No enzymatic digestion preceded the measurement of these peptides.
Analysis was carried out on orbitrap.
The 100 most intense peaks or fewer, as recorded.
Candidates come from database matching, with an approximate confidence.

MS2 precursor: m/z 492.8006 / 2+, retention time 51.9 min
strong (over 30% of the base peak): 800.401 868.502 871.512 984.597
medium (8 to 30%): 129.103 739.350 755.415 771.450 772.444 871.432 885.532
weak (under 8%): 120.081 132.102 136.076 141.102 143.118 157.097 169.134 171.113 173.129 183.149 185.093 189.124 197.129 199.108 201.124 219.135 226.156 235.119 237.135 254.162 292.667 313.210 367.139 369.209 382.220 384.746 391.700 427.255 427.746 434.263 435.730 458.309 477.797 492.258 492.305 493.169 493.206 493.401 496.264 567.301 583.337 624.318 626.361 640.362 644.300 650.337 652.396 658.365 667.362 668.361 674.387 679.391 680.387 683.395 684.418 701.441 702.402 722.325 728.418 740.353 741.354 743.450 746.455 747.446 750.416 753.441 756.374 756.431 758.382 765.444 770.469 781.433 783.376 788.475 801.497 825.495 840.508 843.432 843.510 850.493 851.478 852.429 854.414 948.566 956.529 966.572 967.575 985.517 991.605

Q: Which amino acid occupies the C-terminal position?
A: Leucine or isoleucine (L/I)

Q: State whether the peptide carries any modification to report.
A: None to report.

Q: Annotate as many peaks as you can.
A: 984.597 -> p | 868.502 -> y8-NH3 | 885.532 -> y8 | 771.450 -> y7-NH3 | 684.418 -> y6-NH3 | 132.102 -> y1 | 683.395 -> b6 | 427.255 -> b8++ | 169.134 -> a2 | 788.475 -> y7 | 197.129 -> b2 | 458.309 -> y4 | 171.113 -> y2-H2O | 434.263 -> y8-H2O++ | 701.441 -> y6 | 189.124 -> y2 | 770.469 -> y7-H2O

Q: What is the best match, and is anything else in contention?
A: VPSSRRLGL
Match confidence: firm

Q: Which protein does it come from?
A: Transcription factor GATA-6 (GATA6, Q92908), residues 434 to 442.